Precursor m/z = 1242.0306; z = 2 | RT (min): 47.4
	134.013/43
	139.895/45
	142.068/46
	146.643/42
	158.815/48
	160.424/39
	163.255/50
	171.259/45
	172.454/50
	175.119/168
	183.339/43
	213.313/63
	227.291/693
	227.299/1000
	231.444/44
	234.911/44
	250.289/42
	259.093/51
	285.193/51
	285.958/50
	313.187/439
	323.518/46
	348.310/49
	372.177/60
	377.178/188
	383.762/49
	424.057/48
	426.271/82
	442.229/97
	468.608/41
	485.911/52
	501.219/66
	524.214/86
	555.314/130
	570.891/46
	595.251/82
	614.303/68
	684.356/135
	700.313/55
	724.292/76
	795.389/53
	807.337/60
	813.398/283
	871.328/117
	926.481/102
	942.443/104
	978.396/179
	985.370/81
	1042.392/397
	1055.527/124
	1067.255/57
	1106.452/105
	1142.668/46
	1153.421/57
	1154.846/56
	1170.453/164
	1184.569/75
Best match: IAQLEEELEEEQGNM[Oxidation]EAM[Oxidation]SDR [almost certain, 99%]
Mods: oxidation on M15 and oxidation on M18
Precursor error: -0.4 ppm
Cleavages seen: 17 of 20
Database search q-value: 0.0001
Protein match: Myosin-11 (MYH11, P35749)
Observed mass: 2482.047 Da
Order not shown by the fragments: I1-Q3, S19-D20
Fragment assignments:
175.119 → y1
377.178 → y3
524.214 → y4
595.251 → y5
724.292 → y6
871.328 → y7
985.370 → y8
1042.392 → y9
1170.453 → y10
313.187 → b3
426.271 → b4
555.314 → b5
684.356 → b6
813.398 → b7
926.481 → b8
1055.527 → b9
1184.569 → b10
978.396 → y9-64
1106.452 → y10-64
1153.421 → y10-17
795.389 → b7-18
285.193 → a3
259.093 → int. EE
372.177 → int. LEE
442.229 → int. AQLE
501.219 → int. LEEE

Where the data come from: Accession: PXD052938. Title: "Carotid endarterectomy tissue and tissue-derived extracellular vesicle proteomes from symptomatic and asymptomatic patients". Taxonomy: Homo sapiens. The digestion used trypsin. Note that the data were acquired on Orbitrap Exploris 480 with HCD fragmentation.